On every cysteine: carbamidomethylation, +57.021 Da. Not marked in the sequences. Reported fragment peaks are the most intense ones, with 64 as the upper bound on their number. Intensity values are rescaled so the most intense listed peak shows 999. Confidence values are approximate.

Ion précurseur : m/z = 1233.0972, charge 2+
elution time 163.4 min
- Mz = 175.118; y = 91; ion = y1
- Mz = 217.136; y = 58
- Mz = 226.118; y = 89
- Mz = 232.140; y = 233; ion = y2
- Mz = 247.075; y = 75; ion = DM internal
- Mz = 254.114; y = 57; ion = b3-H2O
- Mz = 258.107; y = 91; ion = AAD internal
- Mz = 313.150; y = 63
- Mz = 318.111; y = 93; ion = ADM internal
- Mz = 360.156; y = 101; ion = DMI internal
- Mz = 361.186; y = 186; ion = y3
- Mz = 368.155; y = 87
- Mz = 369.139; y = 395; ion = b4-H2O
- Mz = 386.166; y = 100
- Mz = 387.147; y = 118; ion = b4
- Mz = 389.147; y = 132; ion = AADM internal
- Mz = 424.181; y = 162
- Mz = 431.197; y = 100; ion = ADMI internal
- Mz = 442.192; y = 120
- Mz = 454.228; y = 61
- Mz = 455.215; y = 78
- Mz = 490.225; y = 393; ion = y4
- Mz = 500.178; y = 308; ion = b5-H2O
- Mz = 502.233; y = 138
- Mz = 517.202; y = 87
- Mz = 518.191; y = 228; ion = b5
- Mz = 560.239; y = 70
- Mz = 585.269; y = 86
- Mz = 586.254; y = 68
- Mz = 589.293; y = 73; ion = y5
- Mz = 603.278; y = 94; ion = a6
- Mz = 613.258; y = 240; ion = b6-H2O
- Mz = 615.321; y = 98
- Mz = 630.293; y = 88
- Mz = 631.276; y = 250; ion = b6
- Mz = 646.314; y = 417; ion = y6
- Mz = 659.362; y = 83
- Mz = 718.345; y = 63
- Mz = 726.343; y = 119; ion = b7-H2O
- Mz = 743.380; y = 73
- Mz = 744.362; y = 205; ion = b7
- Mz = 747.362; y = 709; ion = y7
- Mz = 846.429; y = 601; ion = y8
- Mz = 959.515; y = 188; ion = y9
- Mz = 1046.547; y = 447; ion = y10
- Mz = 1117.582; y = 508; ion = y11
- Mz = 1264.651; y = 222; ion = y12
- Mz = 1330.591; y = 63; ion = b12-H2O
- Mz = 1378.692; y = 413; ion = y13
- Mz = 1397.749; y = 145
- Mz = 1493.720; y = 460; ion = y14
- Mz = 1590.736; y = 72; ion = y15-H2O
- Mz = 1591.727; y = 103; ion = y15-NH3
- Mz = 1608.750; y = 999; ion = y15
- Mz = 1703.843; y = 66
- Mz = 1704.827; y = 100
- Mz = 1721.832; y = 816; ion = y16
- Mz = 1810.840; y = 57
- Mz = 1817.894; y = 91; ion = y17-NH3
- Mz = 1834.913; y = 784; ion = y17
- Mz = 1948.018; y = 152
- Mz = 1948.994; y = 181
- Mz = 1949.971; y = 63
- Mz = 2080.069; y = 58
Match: Q[+0.9840]AADMILLDDNFASIVTGVEEGR
Confidence: very high
Close rivals: none in contention
Calculated mass: 2464.1792 Da | Precursor mass error: +0.3 ppm | Matched intensity: 81% | Bond coverage: 19 of 22 | Measured neutral mass: 2464.180 Da | Stretches of unproven order: Q1-D4

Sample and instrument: The sample is from Mus musculus. Experimental condition: genotype: wild type. Protein digestion was performed with trypsin. Instrument and fragmentation method: Q Exactive Plus, HCD.